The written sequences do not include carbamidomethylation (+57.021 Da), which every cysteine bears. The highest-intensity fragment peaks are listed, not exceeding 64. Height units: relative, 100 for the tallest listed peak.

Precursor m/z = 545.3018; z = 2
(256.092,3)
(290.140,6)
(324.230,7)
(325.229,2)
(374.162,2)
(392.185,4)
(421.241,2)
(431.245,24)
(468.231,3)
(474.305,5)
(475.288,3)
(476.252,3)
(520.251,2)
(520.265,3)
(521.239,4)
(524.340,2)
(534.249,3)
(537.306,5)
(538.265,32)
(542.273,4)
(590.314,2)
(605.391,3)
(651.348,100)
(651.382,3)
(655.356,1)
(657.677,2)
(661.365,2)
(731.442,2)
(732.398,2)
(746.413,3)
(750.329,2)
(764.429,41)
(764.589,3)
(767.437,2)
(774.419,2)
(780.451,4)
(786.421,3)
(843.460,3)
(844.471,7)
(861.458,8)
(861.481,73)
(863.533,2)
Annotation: 538.265: y4, 651.348: y5, 764.429: y6, 861.481: y7, 431.245: y7(2+), 374.162: y3-17, 520.251: y4-18, 521.239: y4-17, 746.413: y6-18, 843.460: y7-18, 421.241: b4-18, 324.230: internal PII, 475.288: internal IIFT
Possible sequences:
- EVPIIFTDR | 0.99
Modifications: none
Molecular formula: C50H80N12O15
Calculated mass: 1088.5866 Da
Mass error: +2.2 ppm
Matched intensity: 76%
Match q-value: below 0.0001
Precursor neutral mass: 1088.589 Da
Stretches of unproven order: E1-V2, F6-R9

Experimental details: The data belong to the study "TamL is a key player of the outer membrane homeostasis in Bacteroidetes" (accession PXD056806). Organism(s): Flavobacterium johnsoniae. Cleavage enzyme: trypsin. Measurements were performed with timsTOF Pro as the instrument.